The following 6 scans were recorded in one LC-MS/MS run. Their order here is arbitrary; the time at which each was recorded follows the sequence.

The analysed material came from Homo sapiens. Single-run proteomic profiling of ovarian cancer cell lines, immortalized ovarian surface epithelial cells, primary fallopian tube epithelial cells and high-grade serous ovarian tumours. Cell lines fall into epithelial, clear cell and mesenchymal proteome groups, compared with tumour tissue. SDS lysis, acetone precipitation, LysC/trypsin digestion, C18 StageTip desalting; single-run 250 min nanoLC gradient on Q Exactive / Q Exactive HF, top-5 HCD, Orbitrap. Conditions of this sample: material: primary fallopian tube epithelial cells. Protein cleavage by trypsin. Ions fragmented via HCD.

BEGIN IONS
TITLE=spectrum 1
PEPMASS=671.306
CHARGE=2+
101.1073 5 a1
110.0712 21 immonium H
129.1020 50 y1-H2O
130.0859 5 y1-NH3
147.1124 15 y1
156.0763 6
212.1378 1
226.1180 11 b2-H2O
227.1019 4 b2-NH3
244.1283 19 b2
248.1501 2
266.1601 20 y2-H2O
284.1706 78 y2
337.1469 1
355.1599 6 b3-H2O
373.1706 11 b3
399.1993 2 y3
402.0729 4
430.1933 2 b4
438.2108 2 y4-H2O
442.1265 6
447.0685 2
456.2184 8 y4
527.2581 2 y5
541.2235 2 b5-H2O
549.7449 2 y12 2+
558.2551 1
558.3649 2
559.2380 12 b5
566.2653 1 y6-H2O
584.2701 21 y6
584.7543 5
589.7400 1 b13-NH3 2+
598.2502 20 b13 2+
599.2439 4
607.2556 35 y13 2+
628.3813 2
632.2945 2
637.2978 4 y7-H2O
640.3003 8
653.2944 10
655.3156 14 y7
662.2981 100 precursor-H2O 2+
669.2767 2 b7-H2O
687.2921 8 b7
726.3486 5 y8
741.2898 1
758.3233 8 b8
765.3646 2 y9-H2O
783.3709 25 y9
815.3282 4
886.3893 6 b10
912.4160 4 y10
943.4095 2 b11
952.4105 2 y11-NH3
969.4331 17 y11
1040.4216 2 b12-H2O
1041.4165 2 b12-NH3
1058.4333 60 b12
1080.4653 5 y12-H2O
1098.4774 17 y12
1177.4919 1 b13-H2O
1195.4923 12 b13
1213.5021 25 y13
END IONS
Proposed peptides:
* KDEGEGAAGAGDHK - 99%
Eluted at 15.5 min

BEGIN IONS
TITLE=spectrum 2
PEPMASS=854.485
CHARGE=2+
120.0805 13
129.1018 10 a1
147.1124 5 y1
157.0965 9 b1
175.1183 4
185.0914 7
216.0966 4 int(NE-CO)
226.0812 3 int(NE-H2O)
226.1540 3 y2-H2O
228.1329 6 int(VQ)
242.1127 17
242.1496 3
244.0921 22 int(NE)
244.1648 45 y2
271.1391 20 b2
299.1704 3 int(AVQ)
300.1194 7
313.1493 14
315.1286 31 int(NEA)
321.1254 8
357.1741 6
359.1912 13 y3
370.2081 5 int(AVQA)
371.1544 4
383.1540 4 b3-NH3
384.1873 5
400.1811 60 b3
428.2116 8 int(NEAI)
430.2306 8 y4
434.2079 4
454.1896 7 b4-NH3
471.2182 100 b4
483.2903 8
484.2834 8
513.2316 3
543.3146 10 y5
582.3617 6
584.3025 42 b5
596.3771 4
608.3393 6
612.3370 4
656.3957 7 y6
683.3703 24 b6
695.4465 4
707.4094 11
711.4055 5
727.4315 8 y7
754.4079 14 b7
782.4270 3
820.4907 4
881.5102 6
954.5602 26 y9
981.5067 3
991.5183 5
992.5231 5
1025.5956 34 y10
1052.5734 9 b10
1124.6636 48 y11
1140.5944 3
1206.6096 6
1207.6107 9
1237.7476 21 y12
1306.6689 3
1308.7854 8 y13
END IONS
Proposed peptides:
* [+43.0058]-INEAIVAVQAIIADPK - 99%
Eluted at 259.8 min

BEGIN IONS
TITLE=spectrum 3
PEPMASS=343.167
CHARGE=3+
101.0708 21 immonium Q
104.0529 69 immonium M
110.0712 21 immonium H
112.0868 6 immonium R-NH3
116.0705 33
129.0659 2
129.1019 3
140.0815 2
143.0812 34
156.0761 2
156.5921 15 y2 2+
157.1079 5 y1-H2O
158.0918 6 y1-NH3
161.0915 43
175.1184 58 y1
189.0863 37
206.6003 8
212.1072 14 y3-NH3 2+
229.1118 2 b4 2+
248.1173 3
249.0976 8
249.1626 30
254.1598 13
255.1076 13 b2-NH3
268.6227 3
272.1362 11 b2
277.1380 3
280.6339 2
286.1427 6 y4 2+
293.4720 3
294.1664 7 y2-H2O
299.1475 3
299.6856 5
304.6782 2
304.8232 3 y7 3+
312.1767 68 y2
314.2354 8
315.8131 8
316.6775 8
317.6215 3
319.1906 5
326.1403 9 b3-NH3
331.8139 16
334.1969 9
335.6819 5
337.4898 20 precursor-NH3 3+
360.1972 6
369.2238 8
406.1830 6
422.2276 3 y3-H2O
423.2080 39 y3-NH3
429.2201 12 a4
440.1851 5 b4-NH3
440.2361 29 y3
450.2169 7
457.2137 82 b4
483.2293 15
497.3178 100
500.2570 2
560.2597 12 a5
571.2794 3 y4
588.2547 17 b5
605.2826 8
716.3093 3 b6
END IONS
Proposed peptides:
* DRANMQHR - 98%
Eluted at 15.4 min

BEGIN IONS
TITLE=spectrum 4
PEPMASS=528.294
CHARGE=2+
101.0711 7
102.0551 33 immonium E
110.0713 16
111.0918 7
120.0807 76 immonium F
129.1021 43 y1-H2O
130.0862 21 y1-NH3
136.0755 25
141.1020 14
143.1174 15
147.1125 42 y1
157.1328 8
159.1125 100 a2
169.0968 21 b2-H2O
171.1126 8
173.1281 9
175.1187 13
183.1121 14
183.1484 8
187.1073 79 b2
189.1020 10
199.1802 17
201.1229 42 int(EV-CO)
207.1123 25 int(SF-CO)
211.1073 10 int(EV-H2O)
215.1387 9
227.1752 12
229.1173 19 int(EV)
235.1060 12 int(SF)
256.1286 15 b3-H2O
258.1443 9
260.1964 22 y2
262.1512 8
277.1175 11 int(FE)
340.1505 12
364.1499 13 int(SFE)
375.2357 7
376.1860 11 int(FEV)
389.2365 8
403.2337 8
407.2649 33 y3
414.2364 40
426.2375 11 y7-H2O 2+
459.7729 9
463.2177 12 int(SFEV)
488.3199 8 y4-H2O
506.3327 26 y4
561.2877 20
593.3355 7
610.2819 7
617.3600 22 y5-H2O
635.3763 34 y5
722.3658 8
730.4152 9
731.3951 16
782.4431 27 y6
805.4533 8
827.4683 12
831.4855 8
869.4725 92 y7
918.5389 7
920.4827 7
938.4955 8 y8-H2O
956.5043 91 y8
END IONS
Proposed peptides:
* VSSFEVFLK - 99%
Eluted at 215.5 min

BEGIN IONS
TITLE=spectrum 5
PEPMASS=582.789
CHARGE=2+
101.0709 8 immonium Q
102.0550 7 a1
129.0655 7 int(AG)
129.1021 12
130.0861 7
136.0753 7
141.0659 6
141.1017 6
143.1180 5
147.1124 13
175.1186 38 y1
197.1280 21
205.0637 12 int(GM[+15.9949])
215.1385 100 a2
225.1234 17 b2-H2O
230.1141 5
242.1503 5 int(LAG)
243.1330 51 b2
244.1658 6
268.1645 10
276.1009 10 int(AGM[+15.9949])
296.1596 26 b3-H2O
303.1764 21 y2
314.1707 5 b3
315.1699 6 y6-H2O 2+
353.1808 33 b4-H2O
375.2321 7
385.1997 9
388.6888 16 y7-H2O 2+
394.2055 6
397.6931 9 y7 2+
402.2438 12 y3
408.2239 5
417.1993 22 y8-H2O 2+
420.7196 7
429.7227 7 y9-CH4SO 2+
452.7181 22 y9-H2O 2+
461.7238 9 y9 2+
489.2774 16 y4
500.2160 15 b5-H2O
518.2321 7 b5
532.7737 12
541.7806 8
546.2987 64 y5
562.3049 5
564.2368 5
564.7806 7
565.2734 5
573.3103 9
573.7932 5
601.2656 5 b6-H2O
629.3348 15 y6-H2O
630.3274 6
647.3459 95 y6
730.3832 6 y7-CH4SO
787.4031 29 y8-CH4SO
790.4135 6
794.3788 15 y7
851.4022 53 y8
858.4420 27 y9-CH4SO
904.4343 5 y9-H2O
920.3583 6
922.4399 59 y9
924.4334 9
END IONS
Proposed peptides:
* ELAGM[+15.9949]TGSVQR - 99%
Eluted at 55.1 min

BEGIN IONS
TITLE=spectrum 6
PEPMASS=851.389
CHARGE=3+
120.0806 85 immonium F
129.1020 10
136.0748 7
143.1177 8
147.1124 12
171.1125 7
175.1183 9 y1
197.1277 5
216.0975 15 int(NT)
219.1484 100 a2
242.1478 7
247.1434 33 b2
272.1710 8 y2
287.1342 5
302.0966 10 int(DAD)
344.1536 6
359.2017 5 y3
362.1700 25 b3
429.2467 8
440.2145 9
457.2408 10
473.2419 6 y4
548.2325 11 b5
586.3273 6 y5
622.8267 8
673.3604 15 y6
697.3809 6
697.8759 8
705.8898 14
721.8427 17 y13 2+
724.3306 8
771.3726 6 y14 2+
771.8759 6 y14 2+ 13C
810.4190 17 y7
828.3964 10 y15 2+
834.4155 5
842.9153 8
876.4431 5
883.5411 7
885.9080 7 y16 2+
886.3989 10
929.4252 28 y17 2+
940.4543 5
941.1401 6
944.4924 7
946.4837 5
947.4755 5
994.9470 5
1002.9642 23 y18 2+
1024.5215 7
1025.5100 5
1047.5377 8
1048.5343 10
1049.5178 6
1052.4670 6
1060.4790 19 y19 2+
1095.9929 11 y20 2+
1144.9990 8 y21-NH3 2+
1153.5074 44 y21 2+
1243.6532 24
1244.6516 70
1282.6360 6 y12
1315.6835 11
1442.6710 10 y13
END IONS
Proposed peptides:
* FVDADFSDNVC[+57.0215]SGNTLHSLNSPR - 99%
Eluted at 190.8 min